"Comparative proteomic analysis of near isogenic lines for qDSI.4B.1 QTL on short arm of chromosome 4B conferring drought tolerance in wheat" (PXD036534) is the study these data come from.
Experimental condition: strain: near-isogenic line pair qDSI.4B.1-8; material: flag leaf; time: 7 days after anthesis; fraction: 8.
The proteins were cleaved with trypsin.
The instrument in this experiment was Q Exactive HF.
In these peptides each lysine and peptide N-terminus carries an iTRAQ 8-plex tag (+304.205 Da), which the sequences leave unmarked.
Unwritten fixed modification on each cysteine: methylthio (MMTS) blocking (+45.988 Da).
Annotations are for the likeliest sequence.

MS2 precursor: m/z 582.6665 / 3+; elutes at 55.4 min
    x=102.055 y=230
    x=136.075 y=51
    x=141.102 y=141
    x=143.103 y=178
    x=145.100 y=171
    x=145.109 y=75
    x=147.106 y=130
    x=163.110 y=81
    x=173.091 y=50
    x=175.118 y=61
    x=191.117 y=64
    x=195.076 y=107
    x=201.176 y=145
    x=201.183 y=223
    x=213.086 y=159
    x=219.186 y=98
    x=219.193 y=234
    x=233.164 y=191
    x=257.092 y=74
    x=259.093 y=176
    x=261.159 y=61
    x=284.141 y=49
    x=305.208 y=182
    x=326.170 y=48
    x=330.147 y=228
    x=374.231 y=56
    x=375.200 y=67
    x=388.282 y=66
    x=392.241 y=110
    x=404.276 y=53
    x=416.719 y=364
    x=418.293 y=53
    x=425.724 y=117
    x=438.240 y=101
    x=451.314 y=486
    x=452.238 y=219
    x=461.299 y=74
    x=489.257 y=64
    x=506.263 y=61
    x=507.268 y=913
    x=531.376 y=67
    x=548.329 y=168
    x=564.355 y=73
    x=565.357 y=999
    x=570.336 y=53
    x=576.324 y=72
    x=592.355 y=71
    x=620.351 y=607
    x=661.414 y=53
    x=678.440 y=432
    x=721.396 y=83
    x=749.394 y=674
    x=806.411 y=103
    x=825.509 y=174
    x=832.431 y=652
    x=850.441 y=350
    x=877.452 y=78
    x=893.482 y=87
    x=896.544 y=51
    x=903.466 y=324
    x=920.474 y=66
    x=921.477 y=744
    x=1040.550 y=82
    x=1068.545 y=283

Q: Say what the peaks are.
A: 451.314 = y1 +K, 565.357 = y2 +N, 678.440 = y3 +L, 825.509 = y4 +F, 896.544 = y5 +A, 392.241 = b1 +S, 507.268 = b2 +D, 620.351 = b3 +L, 749.394 = b4 +E, 850.441 = b5 +T, 921.477 = b6 +A, 1068.545 = b7 +F, 548.329 = y2-17, 661.414 = y3-17, 489.257 = b2-18, 832.431 = b5-18, 903.466 = b6-18, 592.355 = a3, 721.396 = a4, 893.482 = a6, 1040.550 = a7, 173.091 = internal-TA, 233.164 = internal-FL-28, 261.159 = internal-FL, 375.200 = internal-FLN, 102.055 = imm E, 305.208 = tag ion

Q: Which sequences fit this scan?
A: SDLETAFLNK, confident

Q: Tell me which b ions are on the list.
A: b1, b2, b3, b4, b5, b6 and b7.

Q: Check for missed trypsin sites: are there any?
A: No missed cleavages.

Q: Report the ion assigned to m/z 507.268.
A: The signal at m/z 507.268 is annotated b2: the first 2 residues (SD), charge 1+.